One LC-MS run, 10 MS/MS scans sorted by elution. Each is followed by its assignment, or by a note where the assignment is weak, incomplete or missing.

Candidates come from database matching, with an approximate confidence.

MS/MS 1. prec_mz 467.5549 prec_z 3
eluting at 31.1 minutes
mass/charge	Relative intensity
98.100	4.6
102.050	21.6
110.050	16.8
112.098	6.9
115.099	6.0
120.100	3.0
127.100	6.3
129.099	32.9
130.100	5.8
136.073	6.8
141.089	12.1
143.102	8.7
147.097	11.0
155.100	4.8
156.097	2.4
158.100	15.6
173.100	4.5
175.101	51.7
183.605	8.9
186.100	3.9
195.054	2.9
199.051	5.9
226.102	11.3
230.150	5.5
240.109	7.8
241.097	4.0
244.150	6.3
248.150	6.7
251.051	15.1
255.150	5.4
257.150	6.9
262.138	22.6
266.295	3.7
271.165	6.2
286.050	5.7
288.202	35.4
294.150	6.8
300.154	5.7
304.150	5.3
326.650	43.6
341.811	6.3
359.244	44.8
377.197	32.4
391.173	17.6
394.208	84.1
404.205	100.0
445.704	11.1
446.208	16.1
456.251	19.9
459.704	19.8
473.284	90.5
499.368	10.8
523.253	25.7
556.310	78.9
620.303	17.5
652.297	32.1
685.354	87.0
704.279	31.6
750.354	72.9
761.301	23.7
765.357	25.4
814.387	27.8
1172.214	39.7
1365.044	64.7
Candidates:
#1 K[+14.0157]NHEEEM[+15.9949]NALR (confidence 0.45)
#2 KNHE[+14.0157]EEM[+15.9949]NALR (confidence 0.15)
Marked peaks for the first candidate: b4++ at 262.138 | y2 at 288.202 | b5++ at 326.650 | y3 at 359.244 | b3-NH3 at 377.197 | b6++ at 391.173 | y4-NH3 at 456.251 | y4 at 473.284 | b4 at 523.253 | y5 at 620.303 | b5 at 652.297 | y6-CH4SO at 685.354

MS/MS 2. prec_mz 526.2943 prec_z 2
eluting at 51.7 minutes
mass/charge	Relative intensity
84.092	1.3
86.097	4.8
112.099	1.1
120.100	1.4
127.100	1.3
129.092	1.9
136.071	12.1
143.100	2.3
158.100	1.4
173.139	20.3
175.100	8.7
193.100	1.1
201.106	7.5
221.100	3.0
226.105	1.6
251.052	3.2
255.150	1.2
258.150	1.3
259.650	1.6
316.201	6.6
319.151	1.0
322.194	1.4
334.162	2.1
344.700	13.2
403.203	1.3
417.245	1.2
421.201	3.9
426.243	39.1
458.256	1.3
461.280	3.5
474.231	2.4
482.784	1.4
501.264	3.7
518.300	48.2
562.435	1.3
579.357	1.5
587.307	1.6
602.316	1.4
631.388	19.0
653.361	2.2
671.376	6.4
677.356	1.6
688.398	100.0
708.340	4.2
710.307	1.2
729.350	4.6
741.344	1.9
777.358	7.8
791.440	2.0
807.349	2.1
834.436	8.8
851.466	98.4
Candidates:
#1 SLYGLGGSK[+14.0157]R (confidence 0.85)
Intensity explained: 75%
Order taken from the database: G7-R10
Marked peaks: immonium L/I at 86.097 | y5++ at 259.650 | y6++ at 316.201 | y7++ at 344.700 | b4-H2O at 403.203 | b4 at 421.201 | y8++ at 426.243 | y4 at 461.280 | y9++ at 482.784 | y5 at 518.300 | y6 at 631.388 | y7-NH3 at 671.376 | y7 at 688.398 | y8-NH3 at 834.436 | y8 at 851.466

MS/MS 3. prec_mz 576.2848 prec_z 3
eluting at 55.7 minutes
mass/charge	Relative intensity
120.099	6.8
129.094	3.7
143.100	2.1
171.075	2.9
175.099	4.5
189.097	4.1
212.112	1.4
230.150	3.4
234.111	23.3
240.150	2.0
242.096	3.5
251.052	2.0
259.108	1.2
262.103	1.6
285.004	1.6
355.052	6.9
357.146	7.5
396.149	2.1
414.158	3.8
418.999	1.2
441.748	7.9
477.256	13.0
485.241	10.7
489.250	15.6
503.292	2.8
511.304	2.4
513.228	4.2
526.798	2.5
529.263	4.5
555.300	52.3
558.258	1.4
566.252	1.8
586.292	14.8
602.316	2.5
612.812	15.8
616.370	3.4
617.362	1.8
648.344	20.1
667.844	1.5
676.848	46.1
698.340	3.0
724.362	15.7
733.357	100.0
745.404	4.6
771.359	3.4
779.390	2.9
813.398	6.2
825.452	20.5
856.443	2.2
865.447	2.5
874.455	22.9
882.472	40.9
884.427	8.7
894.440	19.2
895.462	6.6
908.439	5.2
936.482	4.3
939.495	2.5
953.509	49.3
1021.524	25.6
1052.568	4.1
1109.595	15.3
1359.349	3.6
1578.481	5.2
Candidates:
#1 GFP[+15.9949]GQDGLAGPKGAPGER (confidence 0.35)
Marked peaks: b4-H2O at 357.146 | internal P[+15.9949]GQD at 414.158 | y11++ at 526.798 | y5 at 529.263 | y12++ at 555.300 | y6 at 586.292 | y13++ at 612.812 | y14-H2O++ at 667.844 | y14++ at 676.848 | y10 at 939.495 | y11 at 1052.568 | y12 at 1109.595

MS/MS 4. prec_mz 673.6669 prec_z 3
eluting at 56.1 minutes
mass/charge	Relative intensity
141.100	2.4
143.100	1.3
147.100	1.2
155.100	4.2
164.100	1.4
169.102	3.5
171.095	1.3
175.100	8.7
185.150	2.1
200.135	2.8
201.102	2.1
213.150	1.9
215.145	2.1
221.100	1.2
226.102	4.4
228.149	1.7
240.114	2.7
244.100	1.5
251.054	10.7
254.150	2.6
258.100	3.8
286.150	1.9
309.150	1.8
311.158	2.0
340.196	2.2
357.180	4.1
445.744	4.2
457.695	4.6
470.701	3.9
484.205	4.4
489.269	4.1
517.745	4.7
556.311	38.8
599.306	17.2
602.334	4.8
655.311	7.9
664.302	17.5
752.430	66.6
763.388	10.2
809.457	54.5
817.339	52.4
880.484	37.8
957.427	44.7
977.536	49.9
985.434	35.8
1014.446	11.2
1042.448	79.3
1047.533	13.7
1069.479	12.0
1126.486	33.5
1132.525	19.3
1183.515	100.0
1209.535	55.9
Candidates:
#1 [+57.0215]-SGDRGETGPAGPAGPVGPVGAR (confidence 0.20)
#2 SGDRGE[+57.0215]TGPAGPAGPVGPVGAR (confidence 0.05)
Marked peaks for the first candidate: y3-NH3 at 286.150 | b9++ at 457.695 | b10-H2O++ at 484.205 | y11++ at 489.269 | y6 at 556.311 | y8 at 752.430 | y9 at 809.457 | b8 at 817.339 | y10 at 880.484 | a10 at 957.427 | y11 at 977.536 | b10 at 985.434 | a11 at 1014.446 | b11 at 1042.448

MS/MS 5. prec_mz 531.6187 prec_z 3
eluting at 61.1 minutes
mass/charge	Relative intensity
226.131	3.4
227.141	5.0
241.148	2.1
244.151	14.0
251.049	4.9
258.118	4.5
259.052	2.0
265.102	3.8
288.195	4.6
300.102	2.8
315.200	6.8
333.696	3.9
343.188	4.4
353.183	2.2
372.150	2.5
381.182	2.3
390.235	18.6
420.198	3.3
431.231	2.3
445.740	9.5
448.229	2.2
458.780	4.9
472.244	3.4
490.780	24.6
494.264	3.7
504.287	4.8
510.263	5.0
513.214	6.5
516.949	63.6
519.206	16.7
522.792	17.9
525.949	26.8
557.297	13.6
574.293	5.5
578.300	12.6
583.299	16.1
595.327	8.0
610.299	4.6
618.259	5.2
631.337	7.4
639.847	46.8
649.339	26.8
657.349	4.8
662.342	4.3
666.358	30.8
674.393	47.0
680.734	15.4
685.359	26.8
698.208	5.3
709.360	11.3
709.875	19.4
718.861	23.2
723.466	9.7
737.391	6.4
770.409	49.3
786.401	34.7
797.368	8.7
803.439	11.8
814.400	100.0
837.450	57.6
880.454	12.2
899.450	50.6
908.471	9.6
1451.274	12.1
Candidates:
#1 [+57.0215]-TRLEQEIATYRR (confidence 0.60)
Marked peaks: b5++ at 343.188 | y6++ at 390.235 | y7-H2O++ at 445.740 | y8-NH3++ at 510.263 | parent-NH3+++ at 525.949 | b4 at 557.297 | y9-H2O++ at 574.293 | y4-NH3 at 578.300 | y9++ at 583.299 | y4 at 595.327 | y10-NH3++ at 631.337 | y10++ at 639.847 | y5-NH3 at 649.339 | y5 at 666.358 | b5 at 685.359 | b11++ at 709.875 | b6-NH3 at 797.368 | b6 at 814.400

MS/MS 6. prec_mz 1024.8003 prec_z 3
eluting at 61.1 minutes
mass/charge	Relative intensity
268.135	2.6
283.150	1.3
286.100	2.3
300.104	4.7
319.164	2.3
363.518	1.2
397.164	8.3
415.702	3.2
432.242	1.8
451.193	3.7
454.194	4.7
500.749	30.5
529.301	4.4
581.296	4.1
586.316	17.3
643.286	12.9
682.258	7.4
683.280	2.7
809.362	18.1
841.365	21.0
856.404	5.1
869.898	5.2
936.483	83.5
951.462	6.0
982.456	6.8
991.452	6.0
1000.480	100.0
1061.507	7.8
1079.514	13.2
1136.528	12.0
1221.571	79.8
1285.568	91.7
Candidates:
#1 GPQGLQGQQGGAGPTGPP[+15.9949]GEP[+15.9949]GDP[+15.9949]GPM[+15.9949]GPIGSR (confidence 0.25)
#2 GPQGLQGQQGGAGPTGPP[+15.9949]GEP[+15.9949]GDP[+15.9949]GP[+15.9949]MGPIGSR (confidence 0.10)
Marked peaks for the first candidate: internal P[+15.9949]GD at 286.100 | y3 at 319.164 | internal PP[+15.9949]GE at 397.164 | y8++ at 415.702 | y10++ at 500.749 | y5 at 529.301 | b6 at 581.296 | y6 at 586.316 | y13++ at 643.286 | y17++ at 841.365 | y10-CH4SO at 936.483 | b10 at 951.462 | y10-H2O at 982.456 | b11-NH3 at 991.452 | y10 at 1000.480 | b12-H2O at 1061.507 | b12 at 1079.514 | b13 at 1136.528 | y13-CH4SO at 1221.571 | y13 at 1285.568

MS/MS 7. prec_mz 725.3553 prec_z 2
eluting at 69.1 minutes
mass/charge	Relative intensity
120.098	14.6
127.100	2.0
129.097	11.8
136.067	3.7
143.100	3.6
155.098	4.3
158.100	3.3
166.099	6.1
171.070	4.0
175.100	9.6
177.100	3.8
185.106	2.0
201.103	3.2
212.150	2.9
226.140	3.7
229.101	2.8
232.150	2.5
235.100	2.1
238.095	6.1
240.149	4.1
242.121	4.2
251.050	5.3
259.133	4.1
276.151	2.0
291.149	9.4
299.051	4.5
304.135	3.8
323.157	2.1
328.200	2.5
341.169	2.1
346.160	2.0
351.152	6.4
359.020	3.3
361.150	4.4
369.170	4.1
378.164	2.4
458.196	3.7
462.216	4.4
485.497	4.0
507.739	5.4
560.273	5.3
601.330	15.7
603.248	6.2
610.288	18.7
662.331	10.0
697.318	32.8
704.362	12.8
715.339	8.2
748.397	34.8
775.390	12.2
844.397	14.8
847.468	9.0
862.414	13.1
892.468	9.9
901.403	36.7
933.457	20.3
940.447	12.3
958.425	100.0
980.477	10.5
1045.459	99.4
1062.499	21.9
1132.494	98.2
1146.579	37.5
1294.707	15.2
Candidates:
#1 [+57.0215]-VM[+15.9949]GNQVFPEVTR (confidence 0.40)
Marked peaks: b2 at 304.135 | b3 at 361.150 | y5 at 601.330 | b5 at 603.248 | y6 at 748.397 | y7 at 847.468 | y10 at 1146.579

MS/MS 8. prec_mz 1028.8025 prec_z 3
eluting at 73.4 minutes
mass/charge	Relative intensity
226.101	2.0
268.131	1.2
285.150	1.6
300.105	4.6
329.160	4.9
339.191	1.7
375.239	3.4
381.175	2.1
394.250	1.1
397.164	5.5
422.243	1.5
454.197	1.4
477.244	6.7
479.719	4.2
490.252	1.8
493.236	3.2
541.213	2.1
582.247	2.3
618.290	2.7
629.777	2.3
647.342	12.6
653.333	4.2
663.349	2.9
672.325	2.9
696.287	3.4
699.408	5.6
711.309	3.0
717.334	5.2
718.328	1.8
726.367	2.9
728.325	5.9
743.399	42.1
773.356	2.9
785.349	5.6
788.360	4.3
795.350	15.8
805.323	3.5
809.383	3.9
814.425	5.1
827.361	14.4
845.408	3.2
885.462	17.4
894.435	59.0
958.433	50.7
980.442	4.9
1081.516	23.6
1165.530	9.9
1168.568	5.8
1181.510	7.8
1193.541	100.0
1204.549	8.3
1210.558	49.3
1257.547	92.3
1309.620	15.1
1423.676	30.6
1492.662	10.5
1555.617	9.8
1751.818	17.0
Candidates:
#1 GLPGPPGAP[+15.9949]GPQGFQGPP[+15.9949]GEP[+15.9949]GEP[+15.9949]GASGPM[+15.9949]GPR (confidence 0.35)
Marked peaks: b5 at 422.243 | internal PGPPGA at 477.244 | y10++ at 479.719 | internal PPGAP[+15.9949]G at 493.236 | b8 at 647.342 | y7-CH4SO at 653.333 | y7 at 717.334 | y8 at 788.360 | y17++ at 827.361 | y9 at 845.408 | y10-CH4SO at 894.435 | y10 at 958.433 | y13 at 1257.547 | y16-CH4SO at 1492.662

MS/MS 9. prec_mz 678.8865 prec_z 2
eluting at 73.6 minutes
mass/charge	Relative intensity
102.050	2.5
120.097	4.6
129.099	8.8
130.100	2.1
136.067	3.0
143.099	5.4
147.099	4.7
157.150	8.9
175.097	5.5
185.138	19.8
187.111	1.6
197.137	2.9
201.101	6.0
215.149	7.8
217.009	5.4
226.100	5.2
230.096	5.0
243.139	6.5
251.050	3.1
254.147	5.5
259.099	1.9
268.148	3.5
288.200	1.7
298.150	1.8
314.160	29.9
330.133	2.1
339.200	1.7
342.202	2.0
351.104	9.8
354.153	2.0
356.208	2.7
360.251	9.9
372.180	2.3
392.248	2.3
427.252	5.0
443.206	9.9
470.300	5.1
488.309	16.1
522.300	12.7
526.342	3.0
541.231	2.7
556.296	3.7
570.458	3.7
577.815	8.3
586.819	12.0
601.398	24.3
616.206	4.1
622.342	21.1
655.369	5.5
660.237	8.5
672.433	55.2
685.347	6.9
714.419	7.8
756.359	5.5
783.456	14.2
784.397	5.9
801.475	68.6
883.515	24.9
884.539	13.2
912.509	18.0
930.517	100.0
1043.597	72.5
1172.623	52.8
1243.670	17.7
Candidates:
#1 LAELEEALQK[+14.0157]AK (confidence 0.85)
Intensity explained: 68%
Taxon: Homo sapiens
Order taken from the database: K10-K12
Marked peaks: y1-H2O at 129.099 | y3 at 360.251 | b4 at 427.252 | internal AELE at 443.206 | y4-H2O at 470.300 | y4 at 488.309 | y9++ at 522.300 | b5 at 556.296 | y10-H2O++ at 577.815 | y10++ at 586.819 | y5 at 601.398 | y11++ at 622.342 | y6 at 672.433 | b7 at 756.359 | y7-H2O at 783.456 | y7 at 801.475 | y8-H2O at 912.509 | y8 at 930.517 | y9 at 1043.597 | y10 at 1172.623 | y11 at 1243.670

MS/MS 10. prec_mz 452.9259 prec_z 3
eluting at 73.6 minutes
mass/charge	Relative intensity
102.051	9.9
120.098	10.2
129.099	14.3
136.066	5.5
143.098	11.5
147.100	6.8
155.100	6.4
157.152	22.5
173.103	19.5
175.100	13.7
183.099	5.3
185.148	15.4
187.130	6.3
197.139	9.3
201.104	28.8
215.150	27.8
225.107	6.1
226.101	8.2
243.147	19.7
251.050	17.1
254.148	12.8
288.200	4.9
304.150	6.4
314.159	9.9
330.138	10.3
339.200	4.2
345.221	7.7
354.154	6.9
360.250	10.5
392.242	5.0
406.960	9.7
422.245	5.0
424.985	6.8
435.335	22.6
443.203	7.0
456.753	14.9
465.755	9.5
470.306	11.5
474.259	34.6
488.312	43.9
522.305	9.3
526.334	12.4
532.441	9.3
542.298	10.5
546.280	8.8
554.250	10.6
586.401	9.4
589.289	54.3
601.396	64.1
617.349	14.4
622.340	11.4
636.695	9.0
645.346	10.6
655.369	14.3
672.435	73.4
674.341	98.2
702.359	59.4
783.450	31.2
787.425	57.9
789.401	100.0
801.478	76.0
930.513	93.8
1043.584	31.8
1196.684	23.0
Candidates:
#1 LAELEEALQK[+14.0157]AK (confidence 0.85)
Intensity explained: 28%
Taxon: Homo sapiens
Order taken from the database: A2-E3, Q9-K12
Marked peaks: y8-H2O++ at 456.753 | y4-H2O at 470.306 | y4 at 488.312 | y9++ at 522.305 | y5 at 601.396 | y11++ at 622.340 | y6 at 672.435 | y7 at 801.478 | y8 at 930.513

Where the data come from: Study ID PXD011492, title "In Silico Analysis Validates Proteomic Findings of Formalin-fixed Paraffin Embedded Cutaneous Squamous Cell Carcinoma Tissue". The sample analysed here came from Homo sapiens. Laser-capture microdissected FFPE tissue was extracted in RapiGest/TEAB with heat, reduced with TCEP, alkylated with iodoacetamide, digested with trypsin and desalted on Oasis HLB. Label-free LC-MS/MS was run on an LTQ Orbitrap. Proteins were proteolysed with trypsin. The spectra were recorded on LTQ Orbitrap.